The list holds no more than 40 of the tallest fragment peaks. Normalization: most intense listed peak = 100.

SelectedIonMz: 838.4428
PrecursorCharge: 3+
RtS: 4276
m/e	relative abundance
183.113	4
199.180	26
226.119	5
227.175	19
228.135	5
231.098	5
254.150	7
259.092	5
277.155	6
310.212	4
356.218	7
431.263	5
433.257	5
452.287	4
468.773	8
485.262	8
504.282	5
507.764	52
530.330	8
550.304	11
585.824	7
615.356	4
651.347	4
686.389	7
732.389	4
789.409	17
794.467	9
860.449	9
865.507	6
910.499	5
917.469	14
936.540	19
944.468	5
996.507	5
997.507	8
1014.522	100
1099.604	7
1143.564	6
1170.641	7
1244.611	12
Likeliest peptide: LIEEPLVAAYAVTEPGAGSDVNGLK, confident, 99%
Modifications: none
Chemical formula: C112H181N27O38
Theoretical neutral mass: 2512.3061 Da
Matched intensity: 80%
Backbone bonds with an ion: 17 of 24
Protein match: Medium-chain specific acyl-CoA dehydrogenase, mitochondrial (PSYICH_LOCUS7886, A0A9P0G9H5)
Species: Psylliodes chrysocephalus
Measured neutral mass: 2512.307 Da
Interpreted peaks:
431.26: y(4)
530.33: y(5)
732.39: y(7)
789.41: y(8)
860.45: y(9)
917.47: y(10)
1014.52: y(11)
507.76: y(11)^2
1143.56: y(12)
1244.61: y(13)
227.18: b(2)
356.22: b(3)
485.26: b(4)
794.47: b(7)
865.51: b(8)
936.54: b(9)
1099.60: b(10)
1170.64: b(11)
996.51: y(11)-H2O
199.18: a(2)
226.12: internal-PGA
231.10: internal-TE
259.09: internal-EE
310.21: internal-PLV
452.29: internal-PLVAA

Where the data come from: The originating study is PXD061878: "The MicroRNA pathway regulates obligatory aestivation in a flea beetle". Sample organism: Psylliodes chrysocephalus. Sample details: material: whole body, adult females (pool of 4). The sample was digested using trypsin. Which instrument and fragmentation? Q Exactive and HCD.